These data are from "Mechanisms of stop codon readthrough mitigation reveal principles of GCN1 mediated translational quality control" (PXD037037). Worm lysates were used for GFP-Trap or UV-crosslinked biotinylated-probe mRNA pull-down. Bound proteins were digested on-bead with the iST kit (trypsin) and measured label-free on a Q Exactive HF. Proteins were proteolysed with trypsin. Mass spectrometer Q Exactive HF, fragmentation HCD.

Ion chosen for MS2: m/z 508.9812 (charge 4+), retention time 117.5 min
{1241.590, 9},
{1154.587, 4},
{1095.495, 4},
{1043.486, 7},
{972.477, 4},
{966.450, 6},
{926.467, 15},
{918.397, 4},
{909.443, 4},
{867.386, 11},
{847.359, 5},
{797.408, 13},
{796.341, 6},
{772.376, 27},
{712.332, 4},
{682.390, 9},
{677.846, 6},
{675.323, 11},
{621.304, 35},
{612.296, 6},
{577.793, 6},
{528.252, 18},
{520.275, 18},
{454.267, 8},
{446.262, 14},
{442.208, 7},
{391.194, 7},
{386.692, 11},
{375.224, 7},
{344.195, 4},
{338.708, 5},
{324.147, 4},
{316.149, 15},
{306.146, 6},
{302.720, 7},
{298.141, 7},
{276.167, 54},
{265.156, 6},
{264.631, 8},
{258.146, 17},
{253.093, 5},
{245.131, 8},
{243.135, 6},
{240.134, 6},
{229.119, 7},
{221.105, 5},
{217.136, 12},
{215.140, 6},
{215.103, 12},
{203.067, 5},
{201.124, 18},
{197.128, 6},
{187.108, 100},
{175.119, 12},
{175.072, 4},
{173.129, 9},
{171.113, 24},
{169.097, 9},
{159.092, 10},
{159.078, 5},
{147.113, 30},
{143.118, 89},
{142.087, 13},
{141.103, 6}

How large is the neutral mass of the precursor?
2031.896 Da, i.e. (m/z − 1.00728) × 4.

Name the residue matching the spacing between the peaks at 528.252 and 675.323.
Observed difference: 147.071. Matching residue: phenylalanine (F). Residue mass: 147.068.

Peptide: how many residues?
It contains 17 residues.

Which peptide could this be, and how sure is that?
DVSAFM[+15.9949]HWAAEPFHDTR (near certain)

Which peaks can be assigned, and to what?
187.108: a2
276.167: y2
772.376: y6
528.252: y4
258.146: internal VSA
215.103: b2
175.119: y1
386.692: y6 2+
675.323: y5
159.092: imm. W
264.631: y4 2+
391.194: y3
298.141: internal AEP
1043.486: y9
442.208: y7-H2O 2+
306.146: internal SAF
240.134: internal VSA-H2O

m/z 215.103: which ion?
The peak at m/z 215.103 comes from b2, that is, the first 2 residues (DV), charge 1+.

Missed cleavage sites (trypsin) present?
It has none.

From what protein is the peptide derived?
Cytochrome c domain-containing protein (cyc-1, Q18853, Caenorhabditis elegans), residues 221 to 237.